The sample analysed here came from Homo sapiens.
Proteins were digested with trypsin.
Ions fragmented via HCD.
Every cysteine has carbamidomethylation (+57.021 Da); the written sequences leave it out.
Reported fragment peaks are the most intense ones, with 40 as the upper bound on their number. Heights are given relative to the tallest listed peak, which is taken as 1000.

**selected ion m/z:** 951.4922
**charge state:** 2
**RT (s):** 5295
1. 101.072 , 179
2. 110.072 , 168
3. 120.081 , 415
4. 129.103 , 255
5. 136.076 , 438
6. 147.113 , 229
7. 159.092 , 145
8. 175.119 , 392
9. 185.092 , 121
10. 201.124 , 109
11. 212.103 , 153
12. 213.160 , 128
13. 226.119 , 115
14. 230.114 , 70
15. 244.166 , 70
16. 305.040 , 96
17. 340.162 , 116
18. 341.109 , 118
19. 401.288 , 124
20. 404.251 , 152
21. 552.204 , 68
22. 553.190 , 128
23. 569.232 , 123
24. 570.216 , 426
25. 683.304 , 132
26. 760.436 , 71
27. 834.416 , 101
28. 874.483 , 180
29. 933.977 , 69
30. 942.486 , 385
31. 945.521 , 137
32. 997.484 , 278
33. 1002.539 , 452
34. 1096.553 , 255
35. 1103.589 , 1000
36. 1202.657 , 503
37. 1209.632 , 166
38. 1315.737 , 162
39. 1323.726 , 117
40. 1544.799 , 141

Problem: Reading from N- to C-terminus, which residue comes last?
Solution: Residue: arginine (R).

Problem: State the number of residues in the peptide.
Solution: The peptide has 17 residues.

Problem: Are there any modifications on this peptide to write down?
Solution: No.

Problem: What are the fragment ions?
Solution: 175.119 [y1 +R], 401.288 [y3 +II], 760.436 [y6 +LMD], 874.483 [y7 +N], 945.521 [y8 +A], 1002.539 [y9 +G], 1103.589 [y10 +T], 1202.657 [y11 +V], 1315.737 [y12 +L], 1544.799 [y14 +ND], 230.114 [b2 +QT], 212.103 [b2-H2O], 340.162 [b3-H2O], 569.232 [b5-H2O], 570.216 [b5-NH3], 683.304 [b6-NH3], 101.072 [a1], 942.486 [parent-H2O^2+], 201.124 [int(VT)], 213.160 [int(LV)]

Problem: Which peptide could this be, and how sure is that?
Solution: {"QTQNDLVTGANLMDIIR": "near certain, 99%"}

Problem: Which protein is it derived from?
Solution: Probable ATP-dependent RNA helicase DDX59 (DDX59, Q5T1V6), residues 594 to 610.

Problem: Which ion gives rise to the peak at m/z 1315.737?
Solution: The signal at m/z 1315.737 corresponds to y12, namely the last 12 residues (LVTGANLMDIIR), charge 1+.

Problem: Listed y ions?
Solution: y1, y3, y6, y7, y8, y9, y10, y11, y12 and y14.